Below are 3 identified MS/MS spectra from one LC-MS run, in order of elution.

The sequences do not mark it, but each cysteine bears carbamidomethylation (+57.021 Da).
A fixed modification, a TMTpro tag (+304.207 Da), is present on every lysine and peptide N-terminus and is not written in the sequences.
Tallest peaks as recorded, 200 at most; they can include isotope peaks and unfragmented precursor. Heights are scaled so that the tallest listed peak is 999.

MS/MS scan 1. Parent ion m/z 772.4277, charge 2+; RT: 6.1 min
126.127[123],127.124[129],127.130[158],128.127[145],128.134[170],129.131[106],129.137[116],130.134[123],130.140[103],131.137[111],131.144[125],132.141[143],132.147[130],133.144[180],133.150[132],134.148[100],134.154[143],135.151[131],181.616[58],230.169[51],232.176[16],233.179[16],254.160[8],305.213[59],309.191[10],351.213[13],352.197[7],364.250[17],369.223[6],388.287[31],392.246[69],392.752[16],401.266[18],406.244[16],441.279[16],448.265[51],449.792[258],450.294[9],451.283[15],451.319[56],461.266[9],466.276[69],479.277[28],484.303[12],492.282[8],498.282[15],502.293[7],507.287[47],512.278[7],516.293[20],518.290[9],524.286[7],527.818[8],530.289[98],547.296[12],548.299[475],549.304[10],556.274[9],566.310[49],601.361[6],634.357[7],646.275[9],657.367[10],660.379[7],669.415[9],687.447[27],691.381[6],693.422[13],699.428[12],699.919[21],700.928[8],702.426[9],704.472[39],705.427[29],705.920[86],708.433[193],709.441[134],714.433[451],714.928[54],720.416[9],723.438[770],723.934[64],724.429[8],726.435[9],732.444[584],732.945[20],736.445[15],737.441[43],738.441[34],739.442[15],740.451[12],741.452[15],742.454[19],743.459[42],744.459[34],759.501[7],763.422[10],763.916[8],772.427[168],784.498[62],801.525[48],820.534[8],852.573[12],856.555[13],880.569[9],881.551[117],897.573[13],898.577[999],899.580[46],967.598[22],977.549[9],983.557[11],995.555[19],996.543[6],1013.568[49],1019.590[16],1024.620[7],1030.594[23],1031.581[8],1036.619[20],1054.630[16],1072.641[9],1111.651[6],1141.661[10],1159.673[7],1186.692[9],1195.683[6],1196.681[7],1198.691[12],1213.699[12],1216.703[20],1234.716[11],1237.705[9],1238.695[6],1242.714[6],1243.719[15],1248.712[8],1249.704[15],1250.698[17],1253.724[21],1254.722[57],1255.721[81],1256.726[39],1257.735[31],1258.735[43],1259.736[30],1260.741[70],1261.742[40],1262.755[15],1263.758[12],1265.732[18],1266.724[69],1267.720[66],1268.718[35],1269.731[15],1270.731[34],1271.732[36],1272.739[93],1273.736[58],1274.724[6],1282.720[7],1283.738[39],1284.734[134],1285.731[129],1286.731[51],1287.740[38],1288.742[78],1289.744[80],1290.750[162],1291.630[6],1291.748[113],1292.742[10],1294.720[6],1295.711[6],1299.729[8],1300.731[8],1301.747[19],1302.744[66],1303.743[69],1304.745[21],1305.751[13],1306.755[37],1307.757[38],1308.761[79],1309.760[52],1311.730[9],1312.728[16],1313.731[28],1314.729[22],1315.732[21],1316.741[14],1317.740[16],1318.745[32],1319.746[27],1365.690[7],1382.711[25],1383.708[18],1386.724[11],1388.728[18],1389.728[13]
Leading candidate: SSS(ph)PPPRK
How sure: firm
Matched intensity: 53%
Bond coverage: 6 of 7
Protein match: Thyroid hormone receptor-associated protein 3 (THRAP3, Q9Y2W1)
Species: Homo sapiens
Interpreted peaks:
- tag reporter, 126.127
- tag reporter, 127.124
- tag reporter, 127.130
- tag reporter, 128.127
- tag reporter, 128.134
- tag reporter, 129.131
- tag reporter, 129.137
- tag reporter, 130.134
- tag reporter, 130.140
- tag reporter, 131.137
- tag reporter, 131.144
- tag reporter, 132.141
- tag reporter, 132.147
- tag reporter, 133.144
- tag reporter, 133.150
- tag reporter, 134.148
- tag reporter, 134.154
- tag reporter, 135.151
- int PR, 254.160
- intact tag, 305.213
- int PPR, 351.213
- a1, 364.250
- b1, 392.246
- y4-17^2+, 392.752
- y4^2+, 401.266
- y5-17^2+, 441.279
- int PPPR, 448.265
- y5^2+, 449.792
- y5^2+ isotope, 450.294
- a2, 451.283
- y1, 451.319
- b2-18, 461.266
- b2, 479.277
- y6-98^2+, 484.303
- b7-98^2+, 498.282
- y6-18^2+, 524.286
- y7-98^2+, 527.818
- b3-98, 548.299
- b3-98 isotope, 549.304
- b3, 646.275
- y3-17, 687.447
- y3, 704.472
- p-98^2+, 723.438
- p-98^2+ isotope, 723.934
- p-18^2+, 763.422
- p^2+, 772.427
- y4-17, 784.498
- y4, 801.525
- y5-17, 881.551
- y5, 898.577
- y5 isotope, 899.580
- y6-98, 967.598
- b7-98, 995.555
- y7-98, 1054.630

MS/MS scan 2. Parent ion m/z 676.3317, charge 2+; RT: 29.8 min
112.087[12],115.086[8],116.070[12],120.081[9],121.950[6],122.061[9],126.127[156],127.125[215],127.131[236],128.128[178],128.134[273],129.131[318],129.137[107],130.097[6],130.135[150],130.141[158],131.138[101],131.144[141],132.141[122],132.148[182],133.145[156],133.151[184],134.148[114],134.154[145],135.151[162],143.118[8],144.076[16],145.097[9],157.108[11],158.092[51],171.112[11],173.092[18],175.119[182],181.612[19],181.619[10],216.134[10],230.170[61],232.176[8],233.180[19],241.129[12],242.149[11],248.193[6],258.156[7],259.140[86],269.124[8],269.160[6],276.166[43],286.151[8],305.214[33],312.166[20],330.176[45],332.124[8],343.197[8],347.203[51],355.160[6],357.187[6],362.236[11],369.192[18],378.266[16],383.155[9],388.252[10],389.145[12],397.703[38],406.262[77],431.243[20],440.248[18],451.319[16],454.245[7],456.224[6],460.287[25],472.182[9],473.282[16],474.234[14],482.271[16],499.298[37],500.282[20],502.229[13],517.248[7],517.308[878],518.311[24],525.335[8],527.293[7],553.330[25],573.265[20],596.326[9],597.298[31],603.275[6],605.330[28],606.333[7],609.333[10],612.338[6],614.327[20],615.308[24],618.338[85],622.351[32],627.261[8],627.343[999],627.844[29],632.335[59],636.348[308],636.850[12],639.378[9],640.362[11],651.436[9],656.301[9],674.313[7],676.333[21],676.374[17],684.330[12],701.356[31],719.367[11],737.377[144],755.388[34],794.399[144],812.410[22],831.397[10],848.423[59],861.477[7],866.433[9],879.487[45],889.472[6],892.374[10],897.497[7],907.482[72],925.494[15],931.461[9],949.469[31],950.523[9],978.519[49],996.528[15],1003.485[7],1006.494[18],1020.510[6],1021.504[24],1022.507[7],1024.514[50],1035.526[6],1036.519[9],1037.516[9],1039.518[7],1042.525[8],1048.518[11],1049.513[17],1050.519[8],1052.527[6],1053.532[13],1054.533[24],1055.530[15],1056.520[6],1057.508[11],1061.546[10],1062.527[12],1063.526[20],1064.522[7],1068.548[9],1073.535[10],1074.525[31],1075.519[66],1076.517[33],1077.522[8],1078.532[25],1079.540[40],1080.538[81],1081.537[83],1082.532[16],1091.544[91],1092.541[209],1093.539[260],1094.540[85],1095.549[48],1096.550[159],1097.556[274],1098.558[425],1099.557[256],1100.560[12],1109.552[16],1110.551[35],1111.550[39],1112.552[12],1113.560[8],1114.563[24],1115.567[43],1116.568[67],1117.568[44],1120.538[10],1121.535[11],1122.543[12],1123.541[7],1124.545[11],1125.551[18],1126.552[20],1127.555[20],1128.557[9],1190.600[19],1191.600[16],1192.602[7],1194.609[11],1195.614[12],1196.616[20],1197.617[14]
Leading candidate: TFS(ph)DGLATR
How sure: firm
Matched intensity: 60%
Bond coverage: 8 of 8
Protein match: Pleckstrin homology-like domain family B member 1 (PHLDB1, Q86UU1)
Species: Homo sapiens
Interpreted peaks:
- imm(R-17), 112.087
- imm(F), 120.081
- tag reporter, 126.127
- tag reporter, 127.125
- tag reporter, 127.131
- tag reporter, 128.128
- tag reporter, 128.134
- tag reporter, 129.131
- tag reporter, 129.137
- tag reporter, 130.135
- tag reporter, 130.141
- tag reporter, 131.138
- tag reporter, 131.144
- tag reporter, 132.141
- tag reporter, 132.148
- tag reporter, 133.145
- tag reporter, 133.151
- tag reporter, 134.148
- tag reporter, 134.154
- tag reporter, 135.151
- int GL-28, 143.118
- int AT-28, 145.097
- y1-18, 157.108
- y1-17, 158.092
- int GL, 171.112
- int AT, 173.092
- y1, 175.119
- int GLA, 242.149
- y2-18, 258.156
- y2-17, 259.140
- y2, 276.166
- intact tag, 305.214
- y3-17, 330.176
- int GLAT, 343.197
- y3, 347.203
- a1, 378.266
- b1, 406.262
- y4, 460.287
- y5-18, 499.298
- y5-17, 500.282
- y5, 517.308
- y5 isotope, 518.311
- a2, 525.335
- b2, 553.330
- y6-18, 614.327
- y6-17, 615.308
- b3-98, 622.351
- p-98^2+, 627.343
- p-98^2+ isotope, 627.844
- y6, 632.335
- p^2+, 676.333
- y7-98, 701.356
- b4-98, 737.377
- b5-98, 794.399
- y8-98, 848.423
- b5, 892.374
- b6-98, 907.482
- b7-98, 978.519

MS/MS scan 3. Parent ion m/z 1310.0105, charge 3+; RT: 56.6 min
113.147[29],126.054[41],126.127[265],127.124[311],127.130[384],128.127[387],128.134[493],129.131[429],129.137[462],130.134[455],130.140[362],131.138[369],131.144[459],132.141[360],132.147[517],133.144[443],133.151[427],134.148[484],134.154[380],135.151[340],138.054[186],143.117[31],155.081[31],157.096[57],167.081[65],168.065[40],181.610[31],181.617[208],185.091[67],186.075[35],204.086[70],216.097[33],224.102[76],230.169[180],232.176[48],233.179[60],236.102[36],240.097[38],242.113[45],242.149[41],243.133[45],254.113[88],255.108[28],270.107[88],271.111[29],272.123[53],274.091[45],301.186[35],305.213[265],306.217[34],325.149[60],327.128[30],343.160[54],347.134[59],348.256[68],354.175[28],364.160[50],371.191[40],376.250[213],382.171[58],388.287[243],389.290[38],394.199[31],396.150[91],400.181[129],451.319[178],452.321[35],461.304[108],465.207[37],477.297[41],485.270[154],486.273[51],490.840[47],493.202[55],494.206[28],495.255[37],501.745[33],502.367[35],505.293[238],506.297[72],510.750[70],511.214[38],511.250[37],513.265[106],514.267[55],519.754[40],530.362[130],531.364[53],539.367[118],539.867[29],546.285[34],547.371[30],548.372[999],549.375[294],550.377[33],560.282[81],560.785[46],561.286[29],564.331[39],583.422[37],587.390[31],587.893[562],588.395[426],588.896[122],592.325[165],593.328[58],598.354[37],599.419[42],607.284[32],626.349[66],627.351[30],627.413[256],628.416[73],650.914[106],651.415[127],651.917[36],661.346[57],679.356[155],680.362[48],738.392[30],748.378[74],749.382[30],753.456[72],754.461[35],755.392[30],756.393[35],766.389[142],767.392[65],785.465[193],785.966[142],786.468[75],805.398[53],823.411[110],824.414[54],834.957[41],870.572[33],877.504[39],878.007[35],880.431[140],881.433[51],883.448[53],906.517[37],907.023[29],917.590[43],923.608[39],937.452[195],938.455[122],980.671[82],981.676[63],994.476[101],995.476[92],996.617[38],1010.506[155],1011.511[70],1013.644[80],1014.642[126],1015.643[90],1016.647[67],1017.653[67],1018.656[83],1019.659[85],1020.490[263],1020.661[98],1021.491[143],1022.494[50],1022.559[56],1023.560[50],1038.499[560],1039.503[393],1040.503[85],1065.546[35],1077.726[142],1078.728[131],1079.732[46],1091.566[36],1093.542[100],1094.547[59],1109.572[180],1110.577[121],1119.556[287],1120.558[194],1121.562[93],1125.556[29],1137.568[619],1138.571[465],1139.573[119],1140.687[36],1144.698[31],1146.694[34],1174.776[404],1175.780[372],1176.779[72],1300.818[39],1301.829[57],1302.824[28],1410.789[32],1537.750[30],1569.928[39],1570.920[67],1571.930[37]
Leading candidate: AESSSGGGTVPSSAGILEQGPSPGDGS(ph)PPKPK
How sure: firm
Matched intensity: 81%
Bond coverage: 15 of 31
Protein match: Rho GTPase-activating protein 17 (ARHGAP17, Q68EM7)
Species: Homo sapiens
Interpreted peaks:
- tag reporter, 126.127
- tag reporter, 127.124
- tag reporter, 127.130
- tag reporter, 128.127
- tag reporter, 128.134
- tag reporter, 129.131
- tag reporter, 129.137
- tag reporter, 130.134
- tag reporter, 130.140
- tag reporter, 131.138
- tag reporter, 131.144
- tag reporter, 132.141
- tag reporter, 132.147
- tag reporter, 133.144
- tag reporter, 133.151
- tag reporter, 134.148
- tag reporter, 134.154
- tag reporter, 135.151
- int GP, 155.081
- int PS-28, 157.096
- int PS-18, 167.081
- int PS, 185.091
- int GGT, 216.097
- int GPS-18, 224.102
- int GPS, 242.113
- int AGI, 242.149
- int LE, 243.133
- int PSS-18, 254.113
- int PGD, 270.107
- int PGD isotope, 271.111
- int PSS, 272.123
- intact tag, 305.213
- intact tag isotope, 306.217
- int PGDG, 327.128
- int PSSA, 343.160
- a1, 348.256
- int LEQ, 371.191
- b1, 376.250
- int PSSAG, 400.181
- y1, 451.319
- y1 isotope, 452.321
- a2, 477.297
- y3^2+, 490.840
- b2, 505.293
- b2 isotope, 506.297
- int PSPGDG, 511.214
- int PSSAGI, 513.265
- int PSSAGI isotope, 514.267
- y2-18, 530.362
- y2-18 isotope, 531.364
- y4^2+, 539.367
- y4^2+ isotope, 539.867
- y2, 548.372
- y2 isotope, 549.375
- y2 2nd isotope, 550.377
- a3, 564.331
- y5^2+, 587.893
- y5^2+ isotope, 588.395
- y5^2+ 2nd isotope, 588.896
- b3, 592.325
- b3 isotope, 593.328
- int PPK, 627.413
- int PPK isotope, 628.416
- y7-98^2+, 650.914
- y7-98^2+ isotope, 651.415
- y7-98^2+ 2nd isotope, 651.917
- b4-18, 661.346
- b4, 679.356
- b4 isotope, 680.362
- a5, 738.392
- b5-18, 748.378
- b5-18 isotope, 749.382
- b5, 766.389
- b5 isotope, 767.392
- y10-98^2+, 785.465
- y10-98^2+ isotope, 785.966
- y10-98^2+ 2nd isotope, 786.468
- b6-18, 805.398
- b6, 823.411
- b6 isotope, 824.414
- y12-98^2+, 877.504
- y12-98^2+ isotope, 878.007
- b7, 880.431
- b7 isotope, 881.433
- b8, 937.452
- b8 isotope, 938.455
- y3, 980.671
- y3 isotope, 981.676
- a9, 1010.506
- a9 isotope, 1011.511
- b9-18, 1020.490
- b9-18 isotope, 1021.491
- b9-18 2nd isotope, 1022.494
- b9, 1038.499
- b9 isotope, 1039.503
- b9 2nd isotope, 1040.503
- y4, 1077.726
- y4 isotope, 1078.728
- y4 2nd isotope, 1079.732
- a10, 1109.572
- a10 isotope, 1110.577
- b10-18, 1119.556
- b10-18 isotope, 1120.558
- b10-18 2nd isotope, 1121.562
- b10, 1137.568
- b10 isotope, 1138.571
- b10 2nd isotope, 1139.573
- y5, 1174.776
- y5 isotope, 1175.780
- y5 2nd isotope, 1176.779
- y7-98, 1300.818
- y7-98 isotope, 1301.829
- y7-98 2nd isotope, 1302.824
- y10-98, 1569.928
- y10-98 isotope, 1570.920
- y10-98 2nd isotope, 1571.930

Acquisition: Sample source (organism): Homo sapiens. The sample: strain: RPE1; material: cells; tmt mix: wild type and Cdh1 mutant, barasertib and untreated. Proteolytic enzyme: trypsin. Spectra were recorded on Orbitrap Eclipse using HCD fragmentation.